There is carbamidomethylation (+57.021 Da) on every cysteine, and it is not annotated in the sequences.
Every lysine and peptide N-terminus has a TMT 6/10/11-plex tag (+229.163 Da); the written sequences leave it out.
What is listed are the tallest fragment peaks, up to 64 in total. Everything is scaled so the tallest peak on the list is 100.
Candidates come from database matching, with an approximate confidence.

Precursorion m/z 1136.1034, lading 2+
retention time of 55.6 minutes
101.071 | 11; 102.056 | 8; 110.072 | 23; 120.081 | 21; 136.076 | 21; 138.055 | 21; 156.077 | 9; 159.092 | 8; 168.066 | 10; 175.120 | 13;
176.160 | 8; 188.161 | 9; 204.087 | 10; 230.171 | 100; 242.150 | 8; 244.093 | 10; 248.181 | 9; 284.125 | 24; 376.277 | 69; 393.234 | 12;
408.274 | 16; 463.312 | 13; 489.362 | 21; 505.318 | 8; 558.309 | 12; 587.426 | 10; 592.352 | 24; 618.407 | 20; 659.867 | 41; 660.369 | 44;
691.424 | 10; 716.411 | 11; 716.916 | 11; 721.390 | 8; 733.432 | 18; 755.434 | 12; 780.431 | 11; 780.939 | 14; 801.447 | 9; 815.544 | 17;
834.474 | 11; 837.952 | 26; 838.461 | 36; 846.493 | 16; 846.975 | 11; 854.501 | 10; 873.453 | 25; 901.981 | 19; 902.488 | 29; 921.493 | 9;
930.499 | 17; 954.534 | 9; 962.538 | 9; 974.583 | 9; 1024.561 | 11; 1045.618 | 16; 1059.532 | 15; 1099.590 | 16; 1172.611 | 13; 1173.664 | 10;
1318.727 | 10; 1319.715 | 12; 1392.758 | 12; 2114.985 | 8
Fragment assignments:
376.277 y1 +K
505.318 y2 +E
592.352 y3 +S
721.390 y4 +E
834.474 y5 +L
962.538 y6 +Q
1099.590 y7 +H
558.309 b3 +AQE
873.453 b6 +LSD
1059.532 b7 +W
1172.611 b8 +I
101.071 imm(Q)
102.056 imm(E)
110.072 imm(H)
159.092 imm(W)
230.171 intact tag
Peptide: AQELSDWIHQLESEK (99%)
Elemental formula: C95[13C]8H161N23[15N]2O32; Theoretical neutral mass: 2270.1949 Da; Error: -1.1 ppm; Share of listed intensity explained: 33%; Cleavages seen: 10 of 14; Taxon: Homo sapiens; Order not fixed by the main ion series: A1-E3, L4-D6

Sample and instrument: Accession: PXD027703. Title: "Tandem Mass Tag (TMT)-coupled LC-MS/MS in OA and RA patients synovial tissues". Organism: Homo sapiens. Sample conditions: run type: fraction series; material: synovial tissue; mixed groups: rheumatoid arthritis pools and osteoarthritis pools; extract: high pH reversed-phase peptide fraction. Protease for the digest: trypsin. The spectra come from Q Exactive, and fragmentation was by HCD.